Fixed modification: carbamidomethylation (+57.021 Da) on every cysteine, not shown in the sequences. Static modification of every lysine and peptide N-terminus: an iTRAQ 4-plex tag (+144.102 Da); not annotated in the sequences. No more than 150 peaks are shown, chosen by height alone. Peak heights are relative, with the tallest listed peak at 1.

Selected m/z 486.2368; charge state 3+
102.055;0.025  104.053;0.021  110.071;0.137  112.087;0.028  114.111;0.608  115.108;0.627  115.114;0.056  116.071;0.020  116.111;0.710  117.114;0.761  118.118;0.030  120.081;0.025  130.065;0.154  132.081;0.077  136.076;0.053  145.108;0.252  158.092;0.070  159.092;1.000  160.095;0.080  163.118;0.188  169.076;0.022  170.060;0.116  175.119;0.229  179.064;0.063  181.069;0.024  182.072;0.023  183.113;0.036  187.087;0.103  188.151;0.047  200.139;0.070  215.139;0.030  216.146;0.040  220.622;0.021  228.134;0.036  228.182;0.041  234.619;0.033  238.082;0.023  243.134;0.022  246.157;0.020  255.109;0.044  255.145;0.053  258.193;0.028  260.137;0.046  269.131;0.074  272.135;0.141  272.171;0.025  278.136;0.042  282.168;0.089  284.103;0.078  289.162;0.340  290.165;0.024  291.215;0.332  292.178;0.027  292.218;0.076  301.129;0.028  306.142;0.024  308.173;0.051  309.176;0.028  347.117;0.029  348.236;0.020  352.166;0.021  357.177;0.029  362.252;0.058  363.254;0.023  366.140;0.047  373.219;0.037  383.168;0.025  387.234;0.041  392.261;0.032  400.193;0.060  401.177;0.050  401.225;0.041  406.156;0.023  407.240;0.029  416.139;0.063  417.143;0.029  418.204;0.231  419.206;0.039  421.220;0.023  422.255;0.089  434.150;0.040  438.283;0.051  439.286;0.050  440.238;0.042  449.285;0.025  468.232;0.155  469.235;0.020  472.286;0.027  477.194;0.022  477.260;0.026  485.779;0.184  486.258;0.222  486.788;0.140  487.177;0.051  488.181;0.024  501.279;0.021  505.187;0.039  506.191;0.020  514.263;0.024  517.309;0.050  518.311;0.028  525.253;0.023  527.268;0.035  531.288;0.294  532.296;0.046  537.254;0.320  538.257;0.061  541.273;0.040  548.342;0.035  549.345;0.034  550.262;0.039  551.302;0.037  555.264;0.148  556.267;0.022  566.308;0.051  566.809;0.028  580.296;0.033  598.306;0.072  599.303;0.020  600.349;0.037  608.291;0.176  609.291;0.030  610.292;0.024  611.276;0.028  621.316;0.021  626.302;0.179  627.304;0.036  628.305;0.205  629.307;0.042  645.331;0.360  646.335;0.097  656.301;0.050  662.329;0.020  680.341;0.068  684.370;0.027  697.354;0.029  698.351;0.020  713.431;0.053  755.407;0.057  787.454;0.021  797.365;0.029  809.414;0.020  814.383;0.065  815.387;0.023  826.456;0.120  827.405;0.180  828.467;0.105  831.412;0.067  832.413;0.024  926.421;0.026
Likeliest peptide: HGESAWNLENR, 99%
Modifications: only the fixed ones; Elemental formula: C59[13C]3H93N20[15N]O20; Monoisotopic mass: 1455.6977 Da; Bonds covered: 9 of 10; Observed mass: 1455.689 Da; Residues the ladder does not order: G2-E3
Labelled peaks: 175.12 = y1 +R | 289.16 = y2 +N | 418.20 = y3 +E | 531.29 = y4 +L | 645.33 = y5 +N | 831.41 = y6 +W | 282.17 = b1 +H | 468.23 = b3 +GE | 234.62 = b3^2+ | 555.26 = b4 +S | 278.14 = b4^2+ | 626.30 = b5 +A | 926.42 = b7 +WN | 158.09 = y1-NH3 | 272.14 = y2-NH3 | 400.19 = y3-H2O | 401.18 = y3-NH3 | 514.26 = y4-NH3 | 628.31 = y5-NH3 | 814.38 = y6-NH3 | 537.25 = b4-H2O | 269.13 = b4-H2O^2+ | 608.29 = b5-H2O | 440.24 = a3 | 527.27 = a4 | 598.31 = a5 | 200.14 = internal NL-CO | 215.14 = internal LE-CO | 228.13 = internal NL | 243.13 = internal LE | 301.13 = internal WN | 357.18 = internal NLE | 102.06 = immonium E | 110.07 = immonium H | 112.09 = immonium R-NH3 | 159.09 = immonium W | 145.11 = tag ion | 114.11 = reporter ion | 115.11 = reporter ion | 115.11 = reporter ion | 116.11 = reporter ion | 117.11 = reporter ion | 118.12 = reporter ion iso1 | 160.10 = immonium W iso1 | 290.17 = y2 iso1 | 419.21 = y3 iso1 | 469.24 = b3 iso1 | 532.30 = y4 iso1 | 538.26 = b4-H2O iso1 | 556.27 = b4 iso1 | 609.29 = b5-H2O iso1 | 610.29 = b5-H2O iso2 | 627.30 = b5 iso1 | 629.31 = y5-NH3 iso1 | 646.34 = y5 iso1 | 815.39 = y6-NH3 iso1 | 832.41 = y6 iso1

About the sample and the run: organism=Mus musculus. Sample details: material: sperm; itraq mix: Cmtm4 knockout and wild type. enzyme=trypsin. Mass spectrometer used: Q Exactive.